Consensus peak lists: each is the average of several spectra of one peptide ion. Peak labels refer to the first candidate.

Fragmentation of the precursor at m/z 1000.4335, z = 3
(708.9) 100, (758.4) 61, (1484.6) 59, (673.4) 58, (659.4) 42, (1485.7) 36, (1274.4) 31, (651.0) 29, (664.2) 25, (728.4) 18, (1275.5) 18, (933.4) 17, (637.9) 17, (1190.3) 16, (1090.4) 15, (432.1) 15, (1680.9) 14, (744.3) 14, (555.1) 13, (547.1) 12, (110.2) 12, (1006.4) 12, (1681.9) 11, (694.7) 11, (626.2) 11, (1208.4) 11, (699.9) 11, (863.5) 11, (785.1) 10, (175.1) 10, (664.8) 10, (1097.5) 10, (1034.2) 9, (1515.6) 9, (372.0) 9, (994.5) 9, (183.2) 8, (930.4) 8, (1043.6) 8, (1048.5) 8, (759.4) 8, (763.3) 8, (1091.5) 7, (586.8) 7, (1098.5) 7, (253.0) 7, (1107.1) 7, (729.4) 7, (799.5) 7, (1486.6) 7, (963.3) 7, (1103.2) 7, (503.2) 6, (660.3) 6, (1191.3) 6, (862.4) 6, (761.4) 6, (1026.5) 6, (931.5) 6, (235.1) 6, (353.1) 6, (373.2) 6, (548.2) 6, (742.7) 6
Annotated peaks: 175.1: y1, 432.1: y3, 547.1: y4, 761.4: y6, 862.4: y7, 933.4: y8, 1048.5: y9, 1274.4: y11, 637.9: y11^2+, 1484.6: y13, 742.7: y13^2+, 555.1: b4, 626.2: b5, 763.3: b6, 963.3: b8, 1208.4: b11, 673.4: b12^2+, 708.9: b13^2+, 1515.6: b14, 758.4: b14^2+, 863.5: b16^2+, 744.3: y6-NH3, 1190.3: b11-H2O, 664.2: b12-H2O^2+, 699.9: b13-H2O^2+, 1006.4: a9, 1034.2: b9 or b19^2+, 994.5: parent-H2O^3+, 110.2: H immonium, 548.2: y4 isotope, 1191.3: b11-H2O isotope, 1275.5: y11 isotope, 1485.7: y13 isotope
ID: [Acetyl]-MEHDAHAEASSHAVPP[Oxidation]PEDATVDDWAR
Confidence: more likely than not, 65%
Alternatives: [Acetyl]-MEHDAHAEASSHAVP[Oxidation]PPEDATVDDWAR - less likely, 35%
The peaks do not settle the modification site.

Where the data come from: Organism of origin: Zea mays. Tandem mass spectra were obtained by HCD. Low-resolution MS/MS; allow 0.5 m/z on fragment masses.